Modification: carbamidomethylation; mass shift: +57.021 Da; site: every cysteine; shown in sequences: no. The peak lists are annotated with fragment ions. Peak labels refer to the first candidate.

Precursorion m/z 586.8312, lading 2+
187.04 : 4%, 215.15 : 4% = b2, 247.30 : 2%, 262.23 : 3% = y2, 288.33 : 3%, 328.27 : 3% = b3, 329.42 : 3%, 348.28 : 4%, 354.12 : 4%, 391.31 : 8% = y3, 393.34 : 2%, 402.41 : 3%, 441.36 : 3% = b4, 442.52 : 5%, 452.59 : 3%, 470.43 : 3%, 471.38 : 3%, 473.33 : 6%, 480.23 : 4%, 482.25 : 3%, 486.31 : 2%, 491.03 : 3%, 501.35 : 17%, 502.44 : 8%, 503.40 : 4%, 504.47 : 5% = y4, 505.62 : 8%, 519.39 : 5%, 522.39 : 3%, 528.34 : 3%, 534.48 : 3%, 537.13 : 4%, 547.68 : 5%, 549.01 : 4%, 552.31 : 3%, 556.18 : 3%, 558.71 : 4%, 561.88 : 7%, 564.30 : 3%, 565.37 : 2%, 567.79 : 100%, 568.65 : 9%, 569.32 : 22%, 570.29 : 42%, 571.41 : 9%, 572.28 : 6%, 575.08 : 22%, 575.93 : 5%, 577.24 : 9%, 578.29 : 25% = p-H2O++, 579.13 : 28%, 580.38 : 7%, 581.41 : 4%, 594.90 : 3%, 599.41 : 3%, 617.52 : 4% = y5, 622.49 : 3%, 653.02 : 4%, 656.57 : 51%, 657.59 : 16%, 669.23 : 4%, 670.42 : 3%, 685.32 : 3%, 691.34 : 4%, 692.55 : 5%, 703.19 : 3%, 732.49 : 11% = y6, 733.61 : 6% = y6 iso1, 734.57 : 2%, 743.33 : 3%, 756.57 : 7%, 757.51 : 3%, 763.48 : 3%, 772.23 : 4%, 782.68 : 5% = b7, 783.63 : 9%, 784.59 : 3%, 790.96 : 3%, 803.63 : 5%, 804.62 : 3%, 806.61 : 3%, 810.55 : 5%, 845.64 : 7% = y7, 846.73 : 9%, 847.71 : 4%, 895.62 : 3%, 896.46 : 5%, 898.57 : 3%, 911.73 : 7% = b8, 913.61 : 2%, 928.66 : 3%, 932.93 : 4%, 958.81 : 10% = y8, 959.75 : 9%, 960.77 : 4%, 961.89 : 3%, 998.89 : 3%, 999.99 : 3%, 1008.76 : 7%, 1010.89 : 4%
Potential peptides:
  DVLLDIIESR, good
Chemical formula: C51H89N13O18; Theoretical neutral mass: 1171.6449 Da; Precursor error: +2.6 ppm; Explained intensity: 14%; Bonds covered: 7 of 9; Residues the ladder does not order: D1-V2, S9-R10

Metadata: Organism of origin: Selaginella moellendorffii. Experimental condition: run type: fraction series; material: green tissue; extract: native protein extract, size exclusion chromatography; fraction: SEC fraction 30. Proteins were subjected to digestion with trypsin. Acquisition was done on Orbitrap Fusion Lumos. Expect fragment mass errors of up to 0.5 m/z.